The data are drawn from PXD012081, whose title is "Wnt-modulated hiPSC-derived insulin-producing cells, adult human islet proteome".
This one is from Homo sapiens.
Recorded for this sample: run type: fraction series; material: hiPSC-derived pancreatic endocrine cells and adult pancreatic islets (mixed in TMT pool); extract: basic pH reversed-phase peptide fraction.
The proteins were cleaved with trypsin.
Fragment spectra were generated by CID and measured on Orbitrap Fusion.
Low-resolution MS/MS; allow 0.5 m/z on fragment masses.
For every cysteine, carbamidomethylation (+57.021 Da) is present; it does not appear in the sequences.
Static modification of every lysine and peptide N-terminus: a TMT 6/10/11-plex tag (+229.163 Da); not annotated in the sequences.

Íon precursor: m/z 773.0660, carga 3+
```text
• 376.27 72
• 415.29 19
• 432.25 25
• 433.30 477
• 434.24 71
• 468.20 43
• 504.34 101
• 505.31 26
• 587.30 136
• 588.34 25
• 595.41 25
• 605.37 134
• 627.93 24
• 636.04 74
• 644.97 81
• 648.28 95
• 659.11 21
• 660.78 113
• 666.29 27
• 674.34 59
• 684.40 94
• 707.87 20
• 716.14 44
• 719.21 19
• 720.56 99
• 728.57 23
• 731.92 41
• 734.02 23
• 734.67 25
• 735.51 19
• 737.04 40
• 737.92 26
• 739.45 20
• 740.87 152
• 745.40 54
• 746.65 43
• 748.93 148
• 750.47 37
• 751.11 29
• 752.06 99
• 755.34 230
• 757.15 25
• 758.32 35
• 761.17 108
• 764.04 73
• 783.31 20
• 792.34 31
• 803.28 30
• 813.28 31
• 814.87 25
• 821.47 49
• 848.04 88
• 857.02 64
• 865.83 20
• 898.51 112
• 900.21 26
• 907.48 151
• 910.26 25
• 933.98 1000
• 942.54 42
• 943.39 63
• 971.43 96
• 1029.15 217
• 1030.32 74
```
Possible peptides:
- DLEPESEPQLESETAGK 99%
PTMs: only the fixed ones
Formula: C93[13C]8H163N21[15N]2O38
Monoisotopic mass: 2316.1738 Da
Intensity explained: 54%
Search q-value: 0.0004
From protein: Epidermal growth factor receptor kinase substrate 8-like protein 1 (EPS8L1, Q8TE68)
Location: 465-481
Organism: Homo sapiens
Precursor neutral mass: 2316.176 Da
Order not fixed by the main ion series: D1-E3, E5-E7, P8-E11
Marked peaks:
y1 +K: 376.27
y2 +G: 433.30
y3 +A: 504.34
y4 +T: 605.37
y6 +SE: 821.47
y10^2: 644.97
b3 +DLE: 587.30
b4 +P: 684.40
b11^2: 748.93
b12^2 +S: 792.34
b14^2 +ET: 907.48
b16^2 +AG: 971.43
y2-H2O: 415.29
b13-H2O^2: 848.04
b14-H2O^2: 898.51
b15-H2O^2: 933.98
y2 iso1: 434.24
y3 iso1: 505.31